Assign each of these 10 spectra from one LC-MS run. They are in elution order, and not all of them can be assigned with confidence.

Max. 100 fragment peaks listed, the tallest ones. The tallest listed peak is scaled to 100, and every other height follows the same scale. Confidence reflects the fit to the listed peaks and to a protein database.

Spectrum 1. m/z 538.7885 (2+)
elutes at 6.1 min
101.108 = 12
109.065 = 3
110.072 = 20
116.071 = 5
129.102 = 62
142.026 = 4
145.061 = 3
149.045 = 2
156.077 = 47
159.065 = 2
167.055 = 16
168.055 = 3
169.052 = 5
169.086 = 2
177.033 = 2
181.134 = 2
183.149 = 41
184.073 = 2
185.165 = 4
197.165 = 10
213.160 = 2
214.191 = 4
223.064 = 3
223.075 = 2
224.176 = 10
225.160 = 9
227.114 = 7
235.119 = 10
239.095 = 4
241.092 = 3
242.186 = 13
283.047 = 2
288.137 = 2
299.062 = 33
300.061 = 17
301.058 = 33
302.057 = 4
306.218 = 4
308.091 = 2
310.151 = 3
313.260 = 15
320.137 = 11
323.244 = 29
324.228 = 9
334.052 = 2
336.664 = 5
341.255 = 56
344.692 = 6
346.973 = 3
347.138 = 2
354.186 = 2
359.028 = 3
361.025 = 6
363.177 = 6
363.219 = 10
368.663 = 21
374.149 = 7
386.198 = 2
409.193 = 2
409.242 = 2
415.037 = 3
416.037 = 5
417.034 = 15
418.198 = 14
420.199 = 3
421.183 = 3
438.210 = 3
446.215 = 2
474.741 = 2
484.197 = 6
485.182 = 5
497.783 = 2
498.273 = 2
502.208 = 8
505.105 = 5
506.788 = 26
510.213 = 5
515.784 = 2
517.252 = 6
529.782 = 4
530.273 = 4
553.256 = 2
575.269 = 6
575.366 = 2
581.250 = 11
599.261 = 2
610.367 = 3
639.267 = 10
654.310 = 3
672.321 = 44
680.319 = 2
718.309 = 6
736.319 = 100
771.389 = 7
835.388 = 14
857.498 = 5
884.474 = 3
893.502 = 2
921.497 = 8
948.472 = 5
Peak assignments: 156.08 -> y1, 227.11 -> y2, 374.15 -> y3, 502.21 -> y4, 639.27 -> y5, 320.14 -> y5²⁺, 736.32 -> y6, 368.66 -> y6²⁺, 835.39 -> y7, 418.20 -> y7²⁺, 948.47 -> y8, 474.74 -> y8²⁺, 242.19 -> b2, 341.26 -> b3, 575.37 -> b5, 921.50 -> b8, 310.15 -> y3-CH4SO, 438.21 -> y4-CH4SO, 484.20 -> y4-H2O, 485.18 -> y4-NH3, 575.27 -> y5-CH4SO, 288.14 -> y5-CH4SO²⁺, 672.32 -> y6-CH4SO, 336.66 -> y6-CH4SO²⁺, 771.39 -> y7-CH4SO, 386.20 -> y7-CH4SO²⁺, 884.47 -> y8-CH4SO, 224.18 -> b2-H2O, 225.16 -> b2-NH3, 323.24 -> b3-H2O, 324.23 -> b3-NH3, 857.50 -> b8-CH4SO, 101.11 -> a1, 214.19 -> a2, 313.26 -> a3, 893.50 -> a8, 506.79 -> prec-CH4SO²⁺, 529.78 -> prec-H2O²⁺, 530.27 -> prec-NH3²⁺, 185.17 -> int. LV-CO, 213.16 -> int. LV, 235.12 -> int. PH, 347.14 -> int. QM(+15.99)A, 363.18 -> int. PHQ, 510.21 -> int. PHQM(+15.99), 581.25 -> int. PHQM(+15.99)A, 110.07 -> Imm-H
Best candidate: KLVPHQM(+15.99)AH (almost certain, 99%)

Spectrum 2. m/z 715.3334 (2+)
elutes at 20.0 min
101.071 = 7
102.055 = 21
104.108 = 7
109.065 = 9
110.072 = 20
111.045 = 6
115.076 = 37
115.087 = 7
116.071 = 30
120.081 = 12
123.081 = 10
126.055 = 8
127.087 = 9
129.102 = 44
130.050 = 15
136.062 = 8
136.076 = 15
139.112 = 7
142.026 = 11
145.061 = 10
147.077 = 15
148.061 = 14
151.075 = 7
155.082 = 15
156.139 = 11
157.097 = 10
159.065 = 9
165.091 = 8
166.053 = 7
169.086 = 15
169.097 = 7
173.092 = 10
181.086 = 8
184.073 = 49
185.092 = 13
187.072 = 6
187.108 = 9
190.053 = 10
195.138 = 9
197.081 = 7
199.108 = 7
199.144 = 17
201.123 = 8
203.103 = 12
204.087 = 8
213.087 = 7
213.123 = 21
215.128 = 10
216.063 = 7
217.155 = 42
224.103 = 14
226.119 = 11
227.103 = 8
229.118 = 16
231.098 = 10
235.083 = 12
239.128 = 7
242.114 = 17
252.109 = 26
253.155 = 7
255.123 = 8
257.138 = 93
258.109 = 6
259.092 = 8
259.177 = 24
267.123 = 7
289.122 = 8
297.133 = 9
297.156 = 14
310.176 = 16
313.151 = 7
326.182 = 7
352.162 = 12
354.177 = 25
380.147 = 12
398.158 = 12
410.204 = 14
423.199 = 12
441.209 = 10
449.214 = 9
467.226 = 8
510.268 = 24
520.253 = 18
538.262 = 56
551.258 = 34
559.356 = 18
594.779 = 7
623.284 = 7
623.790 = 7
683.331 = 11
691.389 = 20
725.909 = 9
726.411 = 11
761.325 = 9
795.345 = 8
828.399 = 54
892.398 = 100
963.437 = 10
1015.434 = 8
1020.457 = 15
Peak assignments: 551.26 -> y6, 795.35 -> y8, 892.40 -> y9, 963.44 -> y10, 1020.46 -> y11, 594.78 -> y13²⁺, 623.28 -> y14²⁺, 185.09 -> b2, 242.11 -> b3, 410.20 -> b5, 467.23 -> b6, 538.26 -> b7, 828.40 -> y9-CH4SO, 224.10 -> b3-H2O, 449.21 -> b6-H2O, 520.25 -> b7-H2O, 157.10 -> a2, 510.27 -> a7, 683.33 -> prec-CH4SO²⁺, 226.12 -> int. GPA, 297.16 -> int. PAGA, 313.15 -> int. SGPA, 110.07 -> Imm-H, 623.79 -> y14²⁺ isotope
Best candidate: PSGPAGAPPM(+15.99)PGGPHS (highly likely, 90%)

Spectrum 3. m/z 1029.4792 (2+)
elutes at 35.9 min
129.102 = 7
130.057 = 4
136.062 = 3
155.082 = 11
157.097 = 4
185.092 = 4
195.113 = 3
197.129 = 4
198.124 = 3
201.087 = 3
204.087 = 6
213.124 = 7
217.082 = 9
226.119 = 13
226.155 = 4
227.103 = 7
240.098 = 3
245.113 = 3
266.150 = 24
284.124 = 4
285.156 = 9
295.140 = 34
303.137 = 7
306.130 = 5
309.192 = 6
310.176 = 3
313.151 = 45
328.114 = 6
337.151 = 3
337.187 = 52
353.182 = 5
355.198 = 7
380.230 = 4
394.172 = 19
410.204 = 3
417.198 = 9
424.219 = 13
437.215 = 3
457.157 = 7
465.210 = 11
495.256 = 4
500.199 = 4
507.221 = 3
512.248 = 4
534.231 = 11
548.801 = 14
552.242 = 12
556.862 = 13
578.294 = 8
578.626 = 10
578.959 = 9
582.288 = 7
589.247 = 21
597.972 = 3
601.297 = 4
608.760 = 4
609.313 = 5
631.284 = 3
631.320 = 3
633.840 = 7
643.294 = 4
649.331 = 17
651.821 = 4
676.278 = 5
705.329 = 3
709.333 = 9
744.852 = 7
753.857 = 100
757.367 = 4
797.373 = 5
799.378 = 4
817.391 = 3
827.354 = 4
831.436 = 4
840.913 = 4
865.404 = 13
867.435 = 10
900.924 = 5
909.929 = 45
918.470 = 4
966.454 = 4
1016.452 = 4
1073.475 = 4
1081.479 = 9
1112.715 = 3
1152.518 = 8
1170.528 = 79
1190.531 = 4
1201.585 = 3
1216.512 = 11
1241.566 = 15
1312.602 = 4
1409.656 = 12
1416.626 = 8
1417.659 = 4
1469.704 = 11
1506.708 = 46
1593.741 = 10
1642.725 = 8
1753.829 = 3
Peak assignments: 306.13 -> y3, 589.25 -> y6, 676.28 -> y7, 1016.45 -> y10, 1073.48 -> y11, 1170.53 -> y12, 1241.57 -> y13, 1312.60 -> y14, 1409.66 -> y15, 705.33 -> y15²⁺, 1506.71 -> y16, 753.86 -> y16²⁺, 1593.74 -> y17, 797.37 -> y17²⁺, 909.93 -> y20²⁺, 240.10 -> b2, 337.15 -> b3, 394.17 -> b4, 465.21 -> b5, 552.24 -> b6, 817.39 -> b9, 1469.70 -> b16, 1152.52 -> y12-H2O, 744.85 -> y16-H2O²⁺, 900.92 -> y20-H2O²⁺, 534.23 -> b6-H2O, 631.28 -> b7-H2O, 799.38 -> b9-H2O, 437.22 -> a5, 155.08 -> int. PG, 157.10 -> int. SP-CO, 185.09 -> int. SP, 195.11 -> int. PP, 198.12 -> int. QP-CO, 217.08 -> int. TD, 226.12 -> int. QP, 226.16 -> int. PK, 266.15 -> int. PPA, 284.12 -> int. PGE, 313.15 -> int. PGAS, 337.19 -> int. PPAA, 353.18 -> int. ASPP, 380.23 -> int. PGPK, 410.20 -> int. PGASP, 495.26 -> int. PGPKD, 500.20 -> int. PGETD, 582.29 -> int. PGPKDS
Best candidate: (-17.03)-QQPGASPPAAPGPKDSPGETDA (almost certain, 99%)

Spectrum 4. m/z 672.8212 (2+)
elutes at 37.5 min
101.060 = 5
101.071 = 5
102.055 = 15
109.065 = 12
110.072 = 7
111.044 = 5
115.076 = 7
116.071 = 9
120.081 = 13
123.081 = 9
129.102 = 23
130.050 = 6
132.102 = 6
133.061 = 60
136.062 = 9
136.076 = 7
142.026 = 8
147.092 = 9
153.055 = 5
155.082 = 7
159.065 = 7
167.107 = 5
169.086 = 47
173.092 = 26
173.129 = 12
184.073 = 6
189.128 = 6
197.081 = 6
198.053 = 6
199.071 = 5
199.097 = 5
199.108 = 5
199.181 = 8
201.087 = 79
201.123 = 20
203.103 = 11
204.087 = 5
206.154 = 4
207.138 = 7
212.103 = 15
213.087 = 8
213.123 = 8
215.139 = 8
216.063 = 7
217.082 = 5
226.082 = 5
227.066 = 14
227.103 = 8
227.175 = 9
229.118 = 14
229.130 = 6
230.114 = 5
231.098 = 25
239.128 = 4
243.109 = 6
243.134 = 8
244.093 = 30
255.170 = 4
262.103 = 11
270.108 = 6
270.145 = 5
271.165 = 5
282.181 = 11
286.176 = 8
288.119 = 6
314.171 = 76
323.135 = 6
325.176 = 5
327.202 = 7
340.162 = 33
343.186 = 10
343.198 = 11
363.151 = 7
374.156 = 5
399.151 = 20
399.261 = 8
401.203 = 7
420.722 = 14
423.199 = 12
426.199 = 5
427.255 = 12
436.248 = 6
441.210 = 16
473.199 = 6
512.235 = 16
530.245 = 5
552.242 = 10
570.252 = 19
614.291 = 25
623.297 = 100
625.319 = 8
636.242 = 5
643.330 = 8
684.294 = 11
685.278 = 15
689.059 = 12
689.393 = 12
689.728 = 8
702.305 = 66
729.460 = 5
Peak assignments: 133.06 -> y1, 262.10 -> y2, 363.15 -> y3, 702.31 -> y6, 201.09 -> b2, 314.17 -> b3, 427.26 -> b4, 643.33 -> b6, 244.09 -> y2-H2O, 473.20 -> y4-H2O, 684.29 -> y6-H2O, 685.28 -> y6-NH3, 625.32 -> b6-H2O, 173.09 -> a2, 286.18 -> a3, 399.26 -> a4, 340.16 -> int. PNQ, 441.21 -> int. PNQT, 570.25 -> int. PNQTE, 101.07 -> Imm-Q, 102.06 -> Imm-E
Best candidate: AELLSEPNQTEN (almost certain, 99%)

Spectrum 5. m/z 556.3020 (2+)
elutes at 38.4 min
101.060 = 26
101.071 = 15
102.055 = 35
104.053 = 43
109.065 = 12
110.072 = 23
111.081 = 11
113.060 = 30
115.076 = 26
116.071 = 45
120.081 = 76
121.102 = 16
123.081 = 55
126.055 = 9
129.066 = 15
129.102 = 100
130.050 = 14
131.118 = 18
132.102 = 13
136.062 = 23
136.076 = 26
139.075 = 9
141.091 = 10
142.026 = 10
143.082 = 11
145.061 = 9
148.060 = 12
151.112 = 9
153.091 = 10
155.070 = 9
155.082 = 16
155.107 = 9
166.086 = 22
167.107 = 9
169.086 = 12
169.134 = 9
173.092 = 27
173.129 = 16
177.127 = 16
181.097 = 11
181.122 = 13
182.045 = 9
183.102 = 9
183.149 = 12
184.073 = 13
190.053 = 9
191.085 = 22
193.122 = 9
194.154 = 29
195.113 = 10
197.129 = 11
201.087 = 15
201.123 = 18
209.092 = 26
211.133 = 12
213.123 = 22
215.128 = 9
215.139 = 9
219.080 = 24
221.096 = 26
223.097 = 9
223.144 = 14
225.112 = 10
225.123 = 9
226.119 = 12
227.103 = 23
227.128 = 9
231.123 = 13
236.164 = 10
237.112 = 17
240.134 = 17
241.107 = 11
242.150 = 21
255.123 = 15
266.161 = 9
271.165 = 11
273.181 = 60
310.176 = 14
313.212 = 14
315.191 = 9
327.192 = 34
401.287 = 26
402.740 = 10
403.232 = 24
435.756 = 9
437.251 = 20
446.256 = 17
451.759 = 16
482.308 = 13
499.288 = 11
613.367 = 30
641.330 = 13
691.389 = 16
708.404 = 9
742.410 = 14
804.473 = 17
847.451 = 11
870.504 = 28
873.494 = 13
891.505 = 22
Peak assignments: 221.10 -> y2, 266.16 -> b2, 691.39 -> b7, 804.47 -> b8, 402.74 -> b8²⁺, 891.51 -> b9, 446.26 -> b9²⁺, 873.49 -> b9-H2O, 437.25 -> b9-H2O²⁺, 104.05 -> Imm-M, 110.07 -> Imm-H
Best candidate: KHTGPGLLSMA (about even, 45%); alternatively KHTGPGILSMA (about even, 45%)
The I/L forms fit the peaks equally well.

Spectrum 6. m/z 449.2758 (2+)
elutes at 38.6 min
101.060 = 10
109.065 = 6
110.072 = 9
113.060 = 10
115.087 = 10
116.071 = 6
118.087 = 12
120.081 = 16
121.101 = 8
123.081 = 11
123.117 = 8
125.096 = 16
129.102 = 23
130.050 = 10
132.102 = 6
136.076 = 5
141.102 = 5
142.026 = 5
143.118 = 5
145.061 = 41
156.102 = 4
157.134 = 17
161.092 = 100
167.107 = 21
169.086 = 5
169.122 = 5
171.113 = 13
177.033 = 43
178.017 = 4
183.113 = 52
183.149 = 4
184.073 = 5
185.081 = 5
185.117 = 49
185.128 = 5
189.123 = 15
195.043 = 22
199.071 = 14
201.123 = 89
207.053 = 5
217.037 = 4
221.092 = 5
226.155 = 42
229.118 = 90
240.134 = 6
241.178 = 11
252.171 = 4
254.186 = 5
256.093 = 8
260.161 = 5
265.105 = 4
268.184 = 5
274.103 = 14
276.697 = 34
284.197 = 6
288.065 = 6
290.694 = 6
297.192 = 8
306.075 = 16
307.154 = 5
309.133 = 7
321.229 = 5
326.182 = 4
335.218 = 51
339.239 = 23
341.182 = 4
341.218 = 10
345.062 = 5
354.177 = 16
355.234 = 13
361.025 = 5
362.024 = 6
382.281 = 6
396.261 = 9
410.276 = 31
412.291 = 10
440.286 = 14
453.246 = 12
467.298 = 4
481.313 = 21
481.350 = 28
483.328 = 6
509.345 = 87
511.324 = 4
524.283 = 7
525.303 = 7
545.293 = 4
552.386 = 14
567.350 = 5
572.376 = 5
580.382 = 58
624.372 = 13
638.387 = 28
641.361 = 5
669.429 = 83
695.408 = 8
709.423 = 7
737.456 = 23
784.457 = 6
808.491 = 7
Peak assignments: 161.09 -> y2, 260.16 -> y3, 572.38 -> y6, 669.43 -> y7, 335.22 -> y7²⁺, 784.46 -> y8, 229.12 -> b2, 567.35 -> b5, 638.39 -> b6, 737.46 -> b7, 808.49 -> b8, 201.12 -> a2, 284.20 -> int. IAV, 339.24 -> int. PKI, 341.18 -> int. DPK, 355.23 -> int. IAVA, 410.28 -> int. PKIA, 412.29 -> int. KIAV, 509.35 -> int. PKIAV, 580.38 -> int. PKIAVA
Best candidate: LDPKIAVAA (almost certain, 99%)

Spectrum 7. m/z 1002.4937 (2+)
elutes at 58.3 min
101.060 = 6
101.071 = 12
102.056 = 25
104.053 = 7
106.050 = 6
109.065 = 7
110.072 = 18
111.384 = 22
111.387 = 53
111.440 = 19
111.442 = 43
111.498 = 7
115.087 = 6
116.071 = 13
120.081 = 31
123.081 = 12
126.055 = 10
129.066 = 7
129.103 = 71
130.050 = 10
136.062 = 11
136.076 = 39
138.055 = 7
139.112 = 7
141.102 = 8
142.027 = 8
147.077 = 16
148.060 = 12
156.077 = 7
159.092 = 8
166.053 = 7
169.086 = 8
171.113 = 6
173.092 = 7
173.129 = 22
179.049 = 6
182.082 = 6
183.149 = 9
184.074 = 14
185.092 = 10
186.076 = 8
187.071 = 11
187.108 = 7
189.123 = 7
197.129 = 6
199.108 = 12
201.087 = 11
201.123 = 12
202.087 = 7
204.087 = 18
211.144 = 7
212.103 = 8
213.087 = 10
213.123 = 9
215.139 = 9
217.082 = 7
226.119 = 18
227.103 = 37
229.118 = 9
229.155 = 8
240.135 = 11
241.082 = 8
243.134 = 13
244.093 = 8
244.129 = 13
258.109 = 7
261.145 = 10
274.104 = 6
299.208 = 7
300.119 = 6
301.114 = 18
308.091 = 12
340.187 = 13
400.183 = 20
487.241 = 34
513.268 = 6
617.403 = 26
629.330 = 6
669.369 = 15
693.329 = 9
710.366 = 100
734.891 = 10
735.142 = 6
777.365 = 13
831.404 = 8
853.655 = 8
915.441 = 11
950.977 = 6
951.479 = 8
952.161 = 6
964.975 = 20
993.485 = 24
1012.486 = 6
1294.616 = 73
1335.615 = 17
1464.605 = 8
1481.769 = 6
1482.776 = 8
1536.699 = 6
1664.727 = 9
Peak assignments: 710.37 -> y6, 1335.62 -> y13, 130.05 -> b1, 187.07 -> b2, 244.09 -> b3, 301.11 -> b4, 400.18 -> b5, 513.27 -> b6, 669.37 -> b7, 1294.62 -> b14, 777.37 -> b16²⁺, 915.44 -> b18²⁺, 964.98 -> b19²⁺, 1536.70 -> b16-NH3, 102.06 -> a1, 993.49 -> prec-H2O²⁺, 226.12 -> int. GPA, 136.08 -> Imm-Y
Best candidate: (+42.01)-SGGGVIRGPAGNNDCRIYVG (almost certain, 99%)

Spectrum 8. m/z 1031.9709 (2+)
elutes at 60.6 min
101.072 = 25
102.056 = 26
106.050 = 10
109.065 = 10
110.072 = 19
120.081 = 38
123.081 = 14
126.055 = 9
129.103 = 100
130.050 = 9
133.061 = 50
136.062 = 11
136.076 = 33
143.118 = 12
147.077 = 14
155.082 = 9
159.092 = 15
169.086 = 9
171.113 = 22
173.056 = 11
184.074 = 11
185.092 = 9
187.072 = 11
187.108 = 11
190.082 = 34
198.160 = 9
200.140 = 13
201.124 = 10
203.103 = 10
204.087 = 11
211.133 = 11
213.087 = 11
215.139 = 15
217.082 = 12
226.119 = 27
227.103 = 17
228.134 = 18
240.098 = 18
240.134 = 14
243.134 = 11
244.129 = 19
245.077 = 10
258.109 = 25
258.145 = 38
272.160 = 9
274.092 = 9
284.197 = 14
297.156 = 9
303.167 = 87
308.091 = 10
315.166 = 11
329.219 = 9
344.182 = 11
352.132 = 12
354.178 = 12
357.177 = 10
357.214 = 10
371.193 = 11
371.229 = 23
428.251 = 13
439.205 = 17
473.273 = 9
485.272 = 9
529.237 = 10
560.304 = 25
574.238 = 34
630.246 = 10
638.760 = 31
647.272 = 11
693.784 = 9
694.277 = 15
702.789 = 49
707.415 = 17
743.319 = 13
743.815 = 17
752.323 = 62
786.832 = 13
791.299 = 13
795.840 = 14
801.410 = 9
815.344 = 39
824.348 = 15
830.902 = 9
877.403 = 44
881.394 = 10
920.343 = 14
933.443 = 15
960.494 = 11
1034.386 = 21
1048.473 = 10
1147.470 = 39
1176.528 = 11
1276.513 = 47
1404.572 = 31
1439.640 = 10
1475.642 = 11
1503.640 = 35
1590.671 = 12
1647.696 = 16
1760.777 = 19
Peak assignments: 133.06 -> y1, 190.08 -> y2, 303.17 -> y3, 473.27 -> y5, 560.30 -> y6, 529.24 -> b4, 791.30 -> b6, 920.34 -> b7, 1034.39 -> b8, 1147.47 -> b9, 574.24 -> b9²⁺, 1276.51 -> b10, 638.76 -> b10²⁺, 1404.57 -> b11, 702.79 -> b11²⁺, 1503.64 -> b12, 752.32 -> b12²⁺, 1590.67 -> b13, 795.84 -> b13²⁺, 1647.70 -> b14, 824.35 -> b14²⁺, 1760.78 -> b15, 173.06 -> y2-NH3, 630.25 -> b10-NH3²⁺, 693.78 -> b11-H2O²⁺, 694.28 -> b11-NH3²⁺, 1439.64 -> b12-CH4SO, 743.32 -> b12-H2O²⁺, 743.82 -> b12-NH3²⁺, 786.83 -> b13-H2O²⁺, 815.34 -> b14-H2O²⁺, 1475.64 -> a12, 143.12 -> int. GI-CO, 171.11 -> int. GI, 187.11 -> int. VS, 200.14 -> int. NL-CO, 215.14 -> int. LE-CO, 217.08 -> int. DE-CO, 226.12 -> int. VSG-H2O, 228.13 -> int. NL, 240.10 -> int. EQ-H2O, 240.13 -> int. SGI-H2O, 243.13 -> int. LE, 244.13 -> int. VSG, 245.08 -> int. DE, 258.11 -> int. EQ, 258.15 -> int. SGI, 284.20 -> int. GII, 297.16 -> int. QVS-H2O, 315.17 -> int. QVS, 357.18 -> int. ENL, 357.21 -> int. VSGI, 371.19 -> int. LEQ, 371.23 -> int. SGII, 101.07 -> Imm-Q, 102.06 -> Imm-E
Best candidate: RENEM(+15.99)DENLEQVSGIIGN (almost certain, 99%)

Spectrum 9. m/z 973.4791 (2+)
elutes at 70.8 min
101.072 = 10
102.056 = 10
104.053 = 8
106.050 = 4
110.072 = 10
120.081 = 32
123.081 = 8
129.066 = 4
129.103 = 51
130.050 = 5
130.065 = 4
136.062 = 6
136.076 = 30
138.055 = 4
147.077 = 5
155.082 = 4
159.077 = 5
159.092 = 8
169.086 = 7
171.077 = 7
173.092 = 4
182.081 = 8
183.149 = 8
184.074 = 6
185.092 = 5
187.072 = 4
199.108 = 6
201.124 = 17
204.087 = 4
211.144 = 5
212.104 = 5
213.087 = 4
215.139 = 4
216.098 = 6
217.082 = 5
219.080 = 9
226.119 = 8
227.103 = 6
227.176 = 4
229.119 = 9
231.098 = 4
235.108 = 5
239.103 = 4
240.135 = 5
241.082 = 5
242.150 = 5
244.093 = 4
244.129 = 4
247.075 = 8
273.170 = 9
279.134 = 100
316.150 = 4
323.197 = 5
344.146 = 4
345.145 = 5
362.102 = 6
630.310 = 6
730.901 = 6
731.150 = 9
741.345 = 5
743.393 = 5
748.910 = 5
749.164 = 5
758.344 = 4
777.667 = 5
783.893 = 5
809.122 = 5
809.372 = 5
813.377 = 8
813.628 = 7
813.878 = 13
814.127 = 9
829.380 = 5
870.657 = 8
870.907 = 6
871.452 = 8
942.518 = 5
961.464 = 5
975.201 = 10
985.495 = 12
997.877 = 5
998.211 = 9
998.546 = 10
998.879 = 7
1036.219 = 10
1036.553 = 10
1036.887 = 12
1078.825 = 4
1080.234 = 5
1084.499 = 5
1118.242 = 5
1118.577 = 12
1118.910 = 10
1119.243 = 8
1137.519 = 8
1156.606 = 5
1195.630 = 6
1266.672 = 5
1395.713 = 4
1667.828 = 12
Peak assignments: 182.08 -> y1, 279.13 -> y2, 961.46 -> y9, 630.31 -> b6, 743.39 -> b7, 871.45 -> b8, 985.50 -> b9, 1195.63 -> b11, 1266.67 -> b12, 1395.71 -> b13, 783.89 -> b15²⁺, 1667.83 -> b16, 316.15 -> int. SDI, 101.07 -> Imm-Q, 102.06 -> Imm-E, 136.08 -> Imm-Y
Best candidate: KADSDILQNPLAENGTPY (almost certain, 98%)

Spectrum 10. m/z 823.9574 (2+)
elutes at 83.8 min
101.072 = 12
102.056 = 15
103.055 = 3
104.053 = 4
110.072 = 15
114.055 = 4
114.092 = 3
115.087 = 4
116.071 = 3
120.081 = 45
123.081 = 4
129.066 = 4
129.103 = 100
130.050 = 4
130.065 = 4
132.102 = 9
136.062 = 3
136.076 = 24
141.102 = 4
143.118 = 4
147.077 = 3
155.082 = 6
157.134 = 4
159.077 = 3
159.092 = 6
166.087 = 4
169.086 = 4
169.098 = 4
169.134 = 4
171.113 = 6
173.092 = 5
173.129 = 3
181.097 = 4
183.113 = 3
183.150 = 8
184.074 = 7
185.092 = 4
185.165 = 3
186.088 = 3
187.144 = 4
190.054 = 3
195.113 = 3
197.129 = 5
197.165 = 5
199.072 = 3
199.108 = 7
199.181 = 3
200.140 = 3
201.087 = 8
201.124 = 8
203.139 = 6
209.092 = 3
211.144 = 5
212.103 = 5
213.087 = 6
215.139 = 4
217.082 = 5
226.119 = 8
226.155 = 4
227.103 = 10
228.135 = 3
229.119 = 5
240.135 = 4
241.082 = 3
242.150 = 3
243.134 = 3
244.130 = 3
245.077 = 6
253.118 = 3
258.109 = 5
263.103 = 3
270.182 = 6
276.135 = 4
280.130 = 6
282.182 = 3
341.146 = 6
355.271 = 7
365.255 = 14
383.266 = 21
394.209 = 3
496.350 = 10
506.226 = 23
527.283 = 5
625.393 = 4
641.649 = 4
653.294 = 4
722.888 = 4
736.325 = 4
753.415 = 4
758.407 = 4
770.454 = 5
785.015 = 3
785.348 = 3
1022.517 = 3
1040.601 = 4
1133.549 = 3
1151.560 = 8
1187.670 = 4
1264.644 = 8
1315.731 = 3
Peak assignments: 132.10 -> y1, 203.14 -> y2, 1022.52 -> y9, 1151.56 -> y10, 1264.64 -> y11, 753.42 -> y13²⁺, 270.18 -> b2, 383.27 -> b3, 496.35 -> b4, 625.39 -> b5, 1040.60 -> b9, 1187.67 -> b10, 1315.73 -> b11, 722.89 -> b12²⁺, 758.41 -> b13²⁺, 1133.55 -> y10-H2O, 365.26 -> b3-H2O, 114.09 -> a1, 355.27 -> a3, 101.07 -> Imm-Q, 102.06 -> Imm-E, 120.08 -> Imm-F
Best candidate: (+42.01)-VKLIESKEAFQEAL (almost certain, 99%)

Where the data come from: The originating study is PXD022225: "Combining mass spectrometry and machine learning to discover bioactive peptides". The sample was taken from Mus musculus. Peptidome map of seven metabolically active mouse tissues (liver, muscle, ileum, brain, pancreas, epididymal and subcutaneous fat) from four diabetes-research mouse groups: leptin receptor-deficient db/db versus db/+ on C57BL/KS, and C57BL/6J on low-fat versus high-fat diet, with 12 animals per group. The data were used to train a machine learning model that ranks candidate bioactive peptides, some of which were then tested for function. Recorded for this sample: material: brain; strain: C57BL/KS; genotype: Lepr db/+; health: lean control; time: age 15 weeks. Data were acquired on peptides that had not been treated with a protease. MS2 fragmentation method: HCD.